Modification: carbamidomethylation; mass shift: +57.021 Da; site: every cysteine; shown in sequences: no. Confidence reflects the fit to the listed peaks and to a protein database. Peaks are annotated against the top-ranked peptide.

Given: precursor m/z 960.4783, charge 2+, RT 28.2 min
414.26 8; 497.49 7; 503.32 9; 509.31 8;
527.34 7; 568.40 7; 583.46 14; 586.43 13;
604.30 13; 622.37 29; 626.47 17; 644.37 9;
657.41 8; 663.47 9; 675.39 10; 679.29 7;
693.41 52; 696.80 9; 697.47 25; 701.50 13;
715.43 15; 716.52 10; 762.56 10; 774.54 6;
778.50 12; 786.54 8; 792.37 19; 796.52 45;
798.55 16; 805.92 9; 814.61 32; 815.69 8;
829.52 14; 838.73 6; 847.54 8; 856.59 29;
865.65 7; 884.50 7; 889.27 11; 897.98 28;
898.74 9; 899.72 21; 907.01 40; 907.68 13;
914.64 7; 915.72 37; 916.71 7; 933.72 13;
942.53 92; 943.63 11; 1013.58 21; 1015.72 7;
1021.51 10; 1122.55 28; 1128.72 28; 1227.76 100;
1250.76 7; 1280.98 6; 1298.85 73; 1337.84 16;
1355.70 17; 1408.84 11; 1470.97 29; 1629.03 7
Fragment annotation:
* 1227.76 = b12
* 1298.85 = b13
* 693.41 = y8
* 1470.97 = b15
* 622.37 = y7
* 1122.55 = y12
* 1128.72 = b11
* 899.72 = b9
* 1013.58 = b10
* 792.37 = y9
* 1355.70 = b14
* 798.55 = b8
* 1337.84 = y14 or b14-H2O
* 583.46 = b6
* 604.30 = y7-H2O
* 907.68 = y10
* 1408.84 = y15
* 675.39 = y8-H2O
* 1021.51 = y11
* 865.65 = b18^2
* 1629.03 = b17
* 1250.76 = y13
* 1280.98 = b13-H2O
* 774.54 = y9-H2O
Top candidate: LVAEVASKTNDVAGDGTTTA
Estimated confidence: 0.99
Also possible: none
PTMs: none
Formula: C79H134N22O33
Error: -3.3 ppm
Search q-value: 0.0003
Protein match: Chaperonin GroEL (groEL, P28598)
Protein positions: 72-91
Taxon: Bacillus subtilis
Neutral mass: 1918.942 Da
Peptide ends: one end was not made by the enzyme
Residues the ladder does not order: L1-V5, G16-T17, T19-A20

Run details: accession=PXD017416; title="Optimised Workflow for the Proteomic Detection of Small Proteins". The specimen is from Bacillus subtilis subsp. subtilis str. 168. Digest: trypsin. Spectra were acquired by CID fragmentation. Fragment tolerance: 0.5 m/z.